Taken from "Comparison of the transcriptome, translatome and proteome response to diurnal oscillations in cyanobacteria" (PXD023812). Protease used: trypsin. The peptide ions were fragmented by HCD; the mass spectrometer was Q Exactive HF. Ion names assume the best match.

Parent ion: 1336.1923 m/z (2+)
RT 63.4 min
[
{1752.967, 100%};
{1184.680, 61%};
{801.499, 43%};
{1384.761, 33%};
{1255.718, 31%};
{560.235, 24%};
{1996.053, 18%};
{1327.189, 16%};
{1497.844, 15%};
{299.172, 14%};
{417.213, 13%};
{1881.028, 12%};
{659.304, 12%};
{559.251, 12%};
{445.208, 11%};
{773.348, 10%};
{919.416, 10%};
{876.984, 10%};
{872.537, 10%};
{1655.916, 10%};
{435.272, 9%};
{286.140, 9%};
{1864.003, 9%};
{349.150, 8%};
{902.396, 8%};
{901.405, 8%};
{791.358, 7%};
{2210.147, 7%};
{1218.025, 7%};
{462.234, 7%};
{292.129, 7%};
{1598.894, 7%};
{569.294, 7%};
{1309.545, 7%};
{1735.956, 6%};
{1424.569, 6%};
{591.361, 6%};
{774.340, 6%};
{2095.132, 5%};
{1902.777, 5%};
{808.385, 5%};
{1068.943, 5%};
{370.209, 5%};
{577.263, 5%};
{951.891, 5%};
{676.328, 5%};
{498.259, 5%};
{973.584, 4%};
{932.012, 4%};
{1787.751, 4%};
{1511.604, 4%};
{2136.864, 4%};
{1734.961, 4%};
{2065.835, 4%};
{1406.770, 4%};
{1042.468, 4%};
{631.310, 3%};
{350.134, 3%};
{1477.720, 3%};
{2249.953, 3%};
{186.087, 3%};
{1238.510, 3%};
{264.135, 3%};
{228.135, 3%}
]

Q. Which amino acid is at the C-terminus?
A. R (arginine).

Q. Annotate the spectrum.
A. 435.27 -> y3 +FLR; 591.36 -> y5 +GV; 801.50 -> y7 +PL; 872.54 -> y8 +A; 973.58 -> y9 +T; 1184.68 -> y11 +PN; 1255.72 -> y12 +A; 1384.76 -> y13 +E; 1497.84 -> y14 +I; 1598.89 -> y15 +T; 1655.92 -> y16 +G; 1752.97 -> y17 +P; 876.98 -> y17^2+; 1881.03 -> y18 +Q; 1996.05 -> y19 +D; 2095.13 -> y20 +V; 2210.15 -> y21 +D; 292.13 -> b2 +QY; 349.15 -> b3 +G; 462.23 -> b4 +I; 577.26 -> b5 +D; 676.33 -> b6 +V; 791.36 -> b7 +D; 919.42 -> b8 +Q; 1734.96 -> y17-18; 1864.00 -> y18-17; 932.01 -> y18-18^2+; 445.21 -> b4-17; 559.25 -> b5-18; 560.24 -> b5-17; 659.30 -> b6-17; 773.35 -> b7-18; 901.41 -> b8-18; 902.40 -> b8-17; 264.14 -> a2; 1327.19 -> p-18^2+; 286.14 -> int GID; 498.26 -> int PGTIE; 569.29 -> int PGTIEA; 1735.96 -> y17-18 iso1

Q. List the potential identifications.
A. QYGIDVDQPGTIEAPNTAPLGVFLR (confidence 99%)

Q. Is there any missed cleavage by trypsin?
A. No site was missed.